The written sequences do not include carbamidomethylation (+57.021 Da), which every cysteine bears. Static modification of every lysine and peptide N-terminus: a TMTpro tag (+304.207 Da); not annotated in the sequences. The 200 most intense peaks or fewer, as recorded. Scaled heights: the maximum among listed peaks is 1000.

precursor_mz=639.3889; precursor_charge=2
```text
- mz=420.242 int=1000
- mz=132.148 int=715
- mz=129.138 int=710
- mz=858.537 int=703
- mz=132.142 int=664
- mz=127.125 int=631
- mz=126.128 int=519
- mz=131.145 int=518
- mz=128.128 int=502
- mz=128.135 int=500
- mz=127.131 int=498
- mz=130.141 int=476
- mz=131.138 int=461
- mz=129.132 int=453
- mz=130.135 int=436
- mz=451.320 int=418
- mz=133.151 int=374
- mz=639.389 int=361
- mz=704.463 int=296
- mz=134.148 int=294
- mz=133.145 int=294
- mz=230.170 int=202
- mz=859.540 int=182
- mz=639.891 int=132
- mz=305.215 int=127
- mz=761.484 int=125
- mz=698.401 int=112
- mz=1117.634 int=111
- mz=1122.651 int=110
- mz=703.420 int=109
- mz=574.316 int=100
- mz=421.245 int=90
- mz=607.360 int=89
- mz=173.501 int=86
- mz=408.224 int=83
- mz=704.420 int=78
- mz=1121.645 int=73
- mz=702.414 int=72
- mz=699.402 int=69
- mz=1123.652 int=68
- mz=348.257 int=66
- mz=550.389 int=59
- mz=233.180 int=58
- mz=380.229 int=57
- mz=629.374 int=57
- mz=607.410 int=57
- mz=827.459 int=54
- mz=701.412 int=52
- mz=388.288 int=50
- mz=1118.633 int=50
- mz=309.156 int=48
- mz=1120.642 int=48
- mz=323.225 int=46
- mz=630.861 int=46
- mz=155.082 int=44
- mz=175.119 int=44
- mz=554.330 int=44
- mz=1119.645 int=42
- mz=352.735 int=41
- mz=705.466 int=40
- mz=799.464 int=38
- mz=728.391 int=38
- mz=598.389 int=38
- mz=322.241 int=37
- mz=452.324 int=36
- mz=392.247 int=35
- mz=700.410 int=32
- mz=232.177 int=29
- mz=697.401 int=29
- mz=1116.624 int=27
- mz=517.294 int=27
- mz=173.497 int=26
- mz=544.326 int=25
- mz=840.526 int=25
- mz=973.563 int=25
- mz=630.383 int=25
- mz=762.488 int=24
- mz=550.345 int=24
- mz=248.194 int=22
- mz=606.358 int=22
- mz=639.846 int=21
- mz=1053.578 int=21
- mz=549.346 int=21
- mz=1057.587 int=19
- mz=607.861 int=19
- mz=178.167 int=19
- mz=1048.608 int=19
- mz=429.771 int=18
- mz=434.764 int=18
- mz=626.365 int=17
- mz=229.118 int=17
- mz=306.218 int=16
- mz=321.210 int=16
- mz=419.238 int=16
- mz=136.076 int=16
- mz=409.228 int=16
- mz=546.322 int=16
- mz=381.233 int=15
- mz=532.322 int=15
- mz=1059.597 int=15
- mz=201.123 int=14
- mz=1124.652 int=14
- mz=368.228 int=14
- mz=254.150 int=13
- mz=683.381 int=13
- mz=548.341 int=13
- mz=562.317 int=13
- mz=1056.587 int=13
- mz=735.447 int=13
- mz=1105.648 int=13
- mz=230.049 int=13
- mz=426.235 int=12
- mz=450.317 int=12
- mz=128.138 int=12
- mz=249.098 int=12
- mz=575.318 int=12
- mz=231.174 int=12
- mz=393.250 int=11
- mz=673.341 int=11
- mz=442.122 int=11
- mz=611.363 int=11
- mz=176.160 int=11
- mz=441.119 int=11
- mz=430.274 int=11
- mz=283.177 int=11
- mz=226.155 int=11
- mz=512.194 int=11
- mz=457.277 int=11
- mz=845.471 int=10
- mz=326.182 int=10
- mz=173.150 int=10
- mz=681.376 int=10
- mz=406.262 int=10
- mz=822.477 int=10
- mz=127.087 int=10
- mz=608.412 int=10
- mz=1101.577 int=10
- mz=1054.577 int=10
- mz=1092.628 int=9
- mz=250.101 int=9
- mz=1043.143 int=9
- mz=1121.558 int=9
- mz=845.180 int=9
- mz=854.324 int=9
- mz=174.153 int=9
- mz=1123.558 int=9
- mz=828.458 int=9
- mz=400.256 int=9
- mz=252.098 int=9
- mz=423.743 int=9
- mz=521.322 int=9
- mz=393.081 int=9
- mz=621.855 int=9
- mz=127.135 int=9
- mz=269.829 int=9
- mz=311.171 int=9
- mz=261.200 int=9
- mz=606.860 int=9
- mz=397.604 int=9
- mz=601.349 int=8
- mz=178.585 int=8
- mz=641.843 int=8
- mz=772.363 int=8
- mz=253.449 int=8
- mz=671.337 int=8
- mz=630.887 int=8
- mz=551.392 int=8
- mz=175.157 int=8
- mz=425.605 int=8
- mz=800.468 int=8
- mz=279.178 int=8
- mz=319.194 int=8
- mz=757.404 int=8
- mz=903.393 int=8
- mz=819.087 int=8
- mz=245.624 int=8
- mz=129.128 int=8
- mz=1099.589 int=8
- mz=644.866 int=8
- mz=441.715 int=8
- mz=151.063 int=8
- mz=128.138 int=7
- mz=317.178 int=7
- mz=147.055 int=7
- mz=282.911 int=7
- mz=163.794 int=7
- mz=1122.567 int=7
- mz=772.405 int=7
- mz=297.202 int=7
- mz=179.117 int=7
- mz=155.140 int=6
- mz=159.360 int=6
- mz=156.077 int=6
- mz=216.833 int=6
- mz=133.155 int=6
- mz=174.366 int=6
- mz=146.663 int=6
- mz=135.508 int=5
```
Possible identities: {"DPGPGVK": "98%"}
PTMs: only the fixed ones; Calculated monoisotopic mass: 1276.7636 Da; Explained intensity: 79%; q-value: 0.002; Measured neutral mass: 1276.763 Da; Stretches of unproven order: none
Marked peaks: b1 at 420.242, tag reporter at 132.148, tag reporter at 129.138, y6 at 858.537, tag reporter at 132.142, tag reporter at 127.125, tag reporter at 126.128, tag reporter at 131.145, tag reporter at 128.128, tag reporter at 128.135, tag reporter at 127.131, tag reporter at 130.141, tag reporter at 131.138, tag reporter at 129.132, tag reporter at 130.135, y1 at 451.320, tag reporter at 133.151, parent++ at 639.389, y4 at 704.463, tag reporter at 134.148, tag reporter at 133.145, y6 isotope at 859.540, parent++ isotope at 639.891, cleaved tag at 305.215, y5 at 761.484, b3 at 574.316, b1 isotope at 421.245, int(PGPGV) at 408.224, y2 at 550.389, y3 at 607.410, b6 at 827.459, int(PGPG) at 309.156, int(PG) at 155.082, y4++ at 352.735, y4 isotope at 705.466, a6 at 799.464, b5 at 728.391, y1 isotope at 452.324, a1 at 392.247, b2 at 517.294, y5 isotope at 762.488, y6++ at 429.771, cleaved tag isotope at 306.218, int(PGPGV) isotope at 409.228, a3 at 546.322, int(PGV) at 254.150, tag reporter at 128.138, b3 isotope at 575.318, a1 isotope at 393.250, y6++ isotope at 430.274, int(PG-CO) at 127.087, y3 isotope at 608.412, b6 isotope at 828.458, tag reporter at 127.135, int(GPGV) at 311.171, y2 isotope at 551.392, a6 isotope at 800.468, tag reporter at 129.128, tag reporter at 128.138, tag reporter at 133.155

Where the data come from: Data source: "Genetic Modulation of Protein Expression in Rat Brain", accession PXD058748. Sample from Rattus norvegicus. Experimental condition: material: whole brain. Proteolysis: trypsin. For these measurements the instrument was Orbitrap Fusion and fragmentation was done by HCD.